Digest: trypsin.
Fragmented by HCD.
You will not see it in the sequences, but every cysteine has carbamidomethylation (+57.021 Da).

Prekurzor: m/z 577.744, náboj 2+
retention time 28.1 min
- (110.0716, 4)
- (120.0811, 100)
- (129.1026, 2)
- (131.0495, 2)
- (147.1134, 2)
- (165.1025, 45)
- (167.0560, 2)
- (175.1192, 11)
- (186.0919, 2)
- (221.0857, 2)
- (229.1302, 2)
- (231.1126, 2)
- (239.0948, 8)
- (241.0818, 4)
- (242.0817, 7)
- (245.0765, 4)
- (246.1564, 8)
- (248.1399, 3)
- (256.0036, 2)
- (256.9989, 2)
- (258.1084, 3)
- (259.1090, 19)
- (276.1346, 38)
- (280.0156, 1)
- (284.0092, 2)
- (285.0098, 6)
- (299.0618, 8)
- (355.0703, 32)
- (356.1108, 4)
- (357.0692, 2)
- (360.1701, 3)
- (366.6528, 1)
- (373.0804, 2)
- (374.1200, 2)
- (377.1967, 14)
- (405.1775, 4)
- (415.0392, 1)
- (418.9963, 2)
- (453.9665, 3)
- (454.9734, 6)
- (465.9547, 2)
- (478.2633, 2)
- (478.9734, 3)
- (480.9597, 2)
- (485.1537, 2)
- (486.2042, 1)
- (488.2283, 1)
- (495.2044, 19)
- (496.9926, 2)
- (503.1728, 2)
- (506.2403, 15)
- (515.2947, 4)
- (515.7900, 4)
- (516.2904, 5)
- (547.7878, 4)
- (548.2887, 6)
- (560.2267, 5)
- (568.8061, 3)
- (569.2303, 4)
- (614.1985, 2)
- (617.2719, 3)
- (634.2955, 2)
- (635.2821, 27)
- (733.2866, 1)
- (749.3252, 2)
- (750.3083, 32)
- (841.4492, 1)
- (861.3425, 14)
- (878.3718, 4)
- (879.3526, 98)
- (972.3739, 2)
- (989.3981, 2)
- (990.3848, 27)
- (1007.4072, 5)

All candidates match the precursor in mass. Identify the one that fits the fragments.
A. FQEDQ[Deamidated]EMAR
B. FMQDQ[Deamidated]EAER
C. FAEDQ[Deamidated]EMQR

Answer: A
Matched b and y fragment ions: 10 for A, 2 for B and 2 for C.

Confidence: 99%
Peak assignments: 175.1192: y1; 246.1564: y2; 377.1967: y3; 506.2403: y4; 635.2821: y5; 750.3083: y6; 879.3526: y7; 1007.4072: y8; 276.1346: b2; 405.1775: b3; 229.1302: y2-NH3; 360.1701: y3-NH3; 488.2283: y4-H2O; 617.2719: y5-H2O; 733.2866: y6-NH3; 366.6528: y6-H2O^2; 861.3425: y7-H2O; 989.3981: y8-H2O; 990.3848: y8-NH3; 495.2044: y8-H2O^2; 259.1090: b2-NH3; 503.1728: b4-NH3; 248.1399: a2; 569.2303: precursor-NH3^2; 245.0765: internal ED; 258.1084: internal QE; 356.1108: internal EDQ[Deamidated]-H2O; 374.1200: internal EDQ[Deamidated]; 120.0811: immonium F